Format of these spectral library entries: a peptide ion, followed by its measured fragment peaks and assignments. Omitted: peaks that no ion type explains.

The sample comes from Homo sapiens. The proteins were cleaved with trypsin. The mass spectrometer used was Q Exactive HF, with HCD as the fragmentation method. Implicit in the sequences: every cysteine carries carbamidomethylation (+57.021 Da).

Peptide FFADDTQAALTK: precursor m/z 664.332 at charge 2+
120.081 100 F immonium
129.102 46 y1-18
130.087 7 y1-17
147.113 18 y1
248.161 9 y2
256.166 6 int(AAL)
267.149 62 a2
295.144 23 b2
432.282 7 y4
732.427 6 y7
847.459 7 y8
962.480 12 y9
1033.519 32 y10
Confidence: 99%

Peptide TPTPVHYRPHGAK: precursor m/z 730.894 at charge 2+
129.102 7 y1-18
147.112 7 y1
171.113 18 a2
199.108 27 b2
273.134 6 int(HY-28)
275.170 16 y3
282.145 6 b3-18
300.154 13 b3
301.129 29 int(HY)
483.256 25 y8^2+
496.277 6 b5
509.283 11 y5
572.808 11 y10-17^2+
581.317 100 y10^2+
615.322 7 b6-18
622.835 20 y11-18^2+
631.841 41 y11^2+
657.842 11 b12^2+
665.385 10 y6
680.376 16 y12^2+
721.889 32 precursor-18^2+
828.449 25 y7
952.498 7 b8
965.509 34 y8
1064.583 6 y9
1161.627 55 y10
1262.667 19 y11
Confidence: 99%

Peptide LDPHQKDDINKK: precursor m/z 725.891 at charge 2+
129.102 11 y1-18
130.086 2 y1-17
147.113 4 y1
207.124 2 int(PH-28)
229.118 1 b2
235.119 16 int(PH)
243.145 3 int(NK)
257.196 1 y2-18
266.125 1 int(HQ)
275.207 5 y2
363.177 4 int(PHQ)
389.250 3 y3
435.236 1 a4
463.230 2 b4
491.270 1 int(PHQK)
502.332 5 y4
554.794 3 y9-17^2+
563.304 14 y9^2+
591.291 1 b5
602.824 10 y10-18^2+
603.321 14 y10-17^2+
606.300 3 int(PHQKD)
611.830 100 y10^2+
617.364 4 y5
644.325 1 b11-17^2+
652.831 4 b11^2+
669.343 3 y11^2+
716.871 3 precursor-18^2+
717.381 4 precursor-17^2+
721.324 4 int(PHQKDD)
732.390 3 y6
834.406 3 b7
860.484 6 y7
970.527 2 y8-18
971.520 5 y8-17
988.542 9 y8
1062.512 2 b9
1125.599 2 y9
1222.651 1 y10
Confidence: 99%